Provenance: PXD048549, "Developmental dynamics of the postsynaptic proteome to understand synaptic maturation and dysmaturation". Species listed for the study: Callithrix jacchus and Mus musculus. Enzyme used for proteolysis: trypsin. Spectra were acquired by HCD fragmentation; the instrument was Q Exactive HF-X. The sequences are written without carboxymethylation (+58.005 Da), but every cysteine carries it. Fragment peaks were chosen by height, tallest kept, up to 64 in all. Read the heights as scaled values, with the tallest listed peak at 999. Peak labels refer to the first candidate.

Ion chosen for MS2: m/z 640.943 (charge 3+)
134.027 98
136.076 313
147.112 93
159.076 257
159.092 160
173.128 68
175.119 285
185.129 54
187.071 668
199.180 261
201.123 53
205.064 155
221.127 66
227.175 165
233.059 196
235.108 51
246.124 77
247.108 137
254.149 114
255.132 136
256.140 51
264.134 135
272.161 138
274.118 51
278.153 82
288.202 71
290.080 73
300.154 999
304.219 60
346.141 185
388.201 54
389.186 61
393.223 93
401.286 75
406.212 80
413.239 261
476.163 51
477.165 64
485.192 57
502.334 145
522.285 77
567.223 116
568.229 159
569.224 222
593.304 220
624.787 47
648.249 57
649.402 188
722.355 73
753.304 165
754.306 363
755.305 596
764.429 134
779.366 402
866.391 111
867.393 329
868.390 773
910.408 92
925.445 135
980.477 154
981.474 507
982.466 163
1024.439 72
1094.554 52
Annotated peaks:
  175.119 y1+
  393.223 y3+
  593.304 y5+
  779.366 y7+
  910.408 y8+
  233.059 b2+
  346.141 b3+
  205.064 a2+
  136.076 imm. Y
Sequence: ACLISMGYNMGEAEFAR
ID confidence: 90%
Chemical formula: C81H125N21O27S3 | Calculated mass: 1919.8216 Da | Explained intensity: 17% | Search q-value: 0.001 | Residues the ladder does not order: A1-C2, I4-N9, G11-E12, A13-E14, F15-A16
Looks chimeric with: DALLLWCQMK, 2+, precursor 639.81. Ions: y1+ 147.112, b2+ 187.071, y2+ 278.153, b3+ 300.154, y3+ 406.212, b4+ 413.239, y4+ 567.223, y5+ 753.304, y6+ 866.391